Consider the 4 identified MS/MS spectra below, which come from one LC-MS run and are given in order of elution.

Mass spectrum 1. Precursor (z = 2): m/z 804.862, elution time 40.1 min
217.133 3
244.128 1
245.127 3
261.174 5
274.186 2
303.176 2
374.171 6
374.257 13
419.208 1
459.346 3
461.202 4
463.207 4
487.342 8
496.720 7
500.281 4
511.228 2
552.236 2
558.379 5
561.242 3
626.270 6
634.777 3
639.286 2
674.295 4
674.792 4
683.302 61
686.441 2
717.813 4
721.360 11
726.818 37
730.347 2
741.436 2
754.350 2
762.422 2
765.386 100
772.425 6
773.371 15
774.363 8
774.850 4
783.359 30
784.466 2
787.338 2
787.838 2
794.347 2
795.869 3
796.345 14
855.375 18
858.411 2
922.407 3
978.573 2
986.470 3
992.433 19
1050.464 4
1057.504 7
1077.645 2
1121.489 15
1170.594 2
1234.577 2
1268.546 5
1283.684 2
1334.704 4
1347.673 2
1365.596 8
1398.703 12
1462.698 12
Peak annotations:
683.302 → y_10++
726.818 → y_11++
992.433 → y_7+
855.375 → y_6+
796.345 → p-NH3++
1365.596 → y_10+
496.720 → y_7++
374.171 → int PFE
626.270 → y_4+
1268.546 → y_9+
674.792 → y_10-NH3++
463.207 → y_3+
717.813 → b_11++
674.295 → y_10-H2O++
461.202 → int SPFE
245.127 → int PF
634.777 → y_9++
561.242 → y_8++
217.133 → int PF-CO
754.350 → b_6+
552.236 → y_8-H2O++
511.228 → int PFEH
303.176 → y_2+
639.286 → int PFEHQ
244.128 → b_2+
Candidates:
1) (+43.01)-ISPFEHQTYC(+57.02)QR, confident
Formula: C69H101N21O22S
Share of listed intensity explained: 42%
Precursor neutral mass: 1607.709 Da

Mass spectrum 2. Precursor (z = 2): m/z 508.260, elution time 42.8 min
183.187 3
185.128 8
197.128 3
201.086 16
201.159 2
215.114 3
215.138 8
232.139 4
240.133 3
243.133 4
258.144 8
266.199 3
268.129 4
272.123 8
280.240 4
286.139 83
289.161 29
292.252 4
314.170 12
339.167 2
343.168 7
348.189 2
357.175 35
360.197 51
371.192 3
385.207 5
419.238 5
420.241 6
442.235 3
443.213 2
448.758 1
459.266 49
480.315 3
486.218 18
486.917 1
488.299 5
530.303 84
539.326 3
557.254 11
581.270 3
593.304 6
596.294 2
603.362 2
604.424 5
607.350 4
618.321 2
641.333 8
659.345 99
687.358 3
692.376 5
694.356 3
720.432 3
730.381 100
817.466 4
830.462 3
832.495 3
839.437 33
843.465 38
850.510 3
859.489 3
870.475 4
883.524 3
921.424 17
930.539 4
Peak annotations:
730.381 → y_8+
659.345 → y_7+
530.303 → y_6+
286.139 → b_2+
360.197 → y_4+
459.266 → y_5+
843.465 → y_9+
357.175 → b_3+
289.161 → y_3+
486.218 → b_4+
201.086 → int AE
314.170 → int LAE
557.254 → b_5+
258.144 → a_2+
185.128 → int LA
641.333 → y_7-H2O+
272.123 → int AEA
343.168 → y_4-NH3+
385.207 → int LAEA
232.139 → y_2+
268.129 → b_2-H2O+
442.235 → y_5-NH3+
215.114 → y_2-NH3+
371.192 → int AEAV
339.167 → b_3-H2O+
Candidates:
1) (+43.01)-ELAEAVAGGR, confident
Formula: C41H70N14O16
Share of listed intensity explained: 80%
From protein: SUMO-activating enzyme subunit 2 (UBA2, Q9UBT2)
Location: 10-19
Protein's organism: Homo sapiens
Precursor neutral mass: 1014.505 Da

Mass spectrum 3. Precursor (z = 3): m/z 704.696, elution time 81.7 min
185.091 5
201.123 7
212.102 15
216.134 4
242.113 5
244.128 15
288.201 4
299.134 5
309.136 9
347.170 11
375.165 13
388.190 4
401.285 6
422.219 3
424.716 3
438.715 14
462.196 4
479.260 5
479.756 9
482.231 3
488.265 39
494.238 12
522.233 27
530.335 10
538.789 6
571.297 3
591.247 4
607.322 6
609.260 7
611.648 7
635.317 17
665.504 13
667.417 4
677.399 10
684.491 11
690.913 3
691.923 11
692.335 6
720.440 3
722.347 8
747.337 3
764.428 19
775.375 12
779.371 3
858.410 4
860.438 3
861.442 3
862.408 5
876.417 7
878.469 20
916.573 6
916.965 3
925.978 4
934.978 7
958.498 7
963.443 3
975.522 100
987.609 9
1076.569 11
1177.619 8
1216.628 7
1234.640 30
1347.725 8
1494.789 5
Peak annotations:
975.522 → y_8+
488.265 → y_8++
1234.640 → y_11+
522.233 → int PGGYF
878.469 → y_7+
764.428 → y_6+
635.317 → int PGGYFI
244.128 → b_2+
212.102 → int PN
375.165 → int PGGY
1076.569 → y_9+
677.399 → y_5+
479.756 → y_8-NH3++
1347.725 → y_12+
1177.619 → y_10+
934.978 → y_17++
1216.628 → y_11-H2O+
958.498 → y_8-NH3+
401.285 → y_3+
538.789 → y_9++
185.091 → int SP
479.260 → y_8-H2O++
242.113 → int SPG
1494.789 → y_13+
299.134 → int PNS
925.978 → y_17-H2O++
288.201 → y_2+
216.134 → a_2+
861.442 → y_7-NH3+
747.337 → b_7-H2O+
Candidates:
1) (+43.01)-LSPGGYFIGTTPNSFELIR, confident
Formula: C97H146N24O29
Share of listed intensity explained: 66%
From protein: mRNA cap guanine-N(7) methyltransferase (RNMT, O43148)
Location: 308-326
Protein's organism: Homo sapiens
Precursor neutral mass: 2111.066 Da

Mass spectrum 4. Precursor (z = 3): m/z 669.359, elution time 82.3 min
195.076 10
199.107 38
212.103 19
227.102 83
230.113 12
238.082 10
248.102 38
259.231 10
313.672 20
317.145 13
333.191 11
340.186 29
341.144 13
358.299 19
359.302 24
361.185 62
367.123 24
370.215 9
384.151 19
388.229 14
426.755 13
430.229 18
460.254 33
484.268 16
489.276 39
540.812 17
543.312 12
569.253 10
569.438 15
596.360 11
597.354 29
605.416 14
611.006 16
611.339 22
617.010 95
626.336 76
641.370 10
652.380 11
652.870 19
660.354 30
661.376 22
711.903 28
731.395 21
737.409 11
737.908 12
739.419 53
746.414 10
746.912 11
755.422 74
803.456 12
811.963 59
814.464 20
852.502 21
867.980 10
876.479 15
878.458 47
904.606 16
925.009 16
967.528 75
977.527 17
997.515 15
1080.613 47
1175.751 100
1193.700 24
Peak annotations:
617.010 → y_17+++
227.102 → int PE
626.336 → y_6+
967.528 → y_9+
755.422 → y_14++
811.963 → y_15++
739.419 → y_7+
1080.613 → y_10+
489.276 → y_5+
199.107 → int PE-CO
340.186 → int PEL
597.354 → y_11++
711.903 → y_13++
1193.700 → y_11+
367.123 → b_3-NH3+
661.376 → y_12++
852.502 → y_8+
313.672 → y_6++
212.103 → int TQ-H2O
652.870 → y_12-NH3++
384.151 → b_3+
430.229 → int LSTQ
540.812 → y_10++
484.268 → y_9++
925.009 → y_17++
876.479 → y_16++
388.229 → y_4+
426.755 → y_8++
317.145 → int STQ
803.456 → y_15-NH3++
230.113 → int TQ
652.380 → y_12-H2O++
746.912 → y_14-NH3++
238.082 → b_2-NH3+
746.414 → y_14-H2O++
370.215 → y_7++
Candidates:
1) (+43.01)-NPELSTQLIDIIHTAAAR, confident
Formula: C86H144N26O29
Share of listed intensity explained: 63%
From protein: Testis-expressed protein 10 (TEX10, Q9NXF1)
Location: 566-583
Protein's organism: Homo sapiens
Precursor neutral mass: 2005.055 Da

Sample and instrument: This one is from Homo sapiens. Recorded for this sample: strain: BT-474; material: cultured breast cancer cells; extract: full proteome, hydrophilic strong anion exchange fractionation; fraction: 8. Digest: trypsin. The spectra were recorded with HCD fragmentation.